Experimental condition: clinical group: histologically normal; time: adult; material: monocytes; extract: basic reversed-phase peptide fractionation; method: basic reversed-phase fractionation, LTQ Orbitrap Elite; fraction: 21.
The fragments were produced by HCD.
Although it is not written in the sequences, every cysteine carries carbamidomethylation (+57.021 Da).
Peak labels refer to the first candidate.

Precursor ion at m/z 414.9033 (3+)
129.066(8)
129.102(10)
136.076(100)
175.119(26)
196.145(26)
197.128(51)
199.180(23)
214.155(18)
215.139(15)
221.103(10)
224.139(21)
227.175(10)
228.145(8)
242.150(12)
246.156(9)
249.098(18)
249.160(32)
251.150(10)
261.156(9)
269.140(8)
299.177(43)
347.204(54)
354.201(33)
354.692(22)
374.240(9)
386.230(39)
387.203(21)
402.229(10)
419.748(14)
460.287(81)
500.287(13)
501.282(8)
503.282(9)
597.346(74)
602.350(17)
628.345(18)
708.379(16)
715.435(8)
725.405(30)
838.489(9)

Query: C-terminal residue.
Arginine (R).

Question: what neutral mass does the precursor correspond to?
By the relation M = (m/z − 1.00728) × 3, M is 1241.688 Da.

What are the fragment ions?
175.119 = y1, 246.156 = y2, 347.204 = y3, 460.287 = y4, 597.346 = y5, 299.177 = y5++, 725.405 = y6, 838.489 = y7, 419.748 = y7++, 501.282 = y8++, 242.150 = b2, 228.145 = y2-H2O, 708.379 = y6-NH3, 354.201 = y6-H2O++, 354.692 = y6-NH3++, 224.139 = b2-H2O, 387.203 = b3-H2O, 500.287 = b4-H2O, 628.345 = b5-H2O, 214.155 = a2, 197.128 = int. LT-H2O, 215.139 = int. LT, 251.150 = int. HL, 136.076 = imm(Y)

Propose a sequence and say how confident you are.
QLYLQHLTAR
Estimated confidence: almost certain, 99%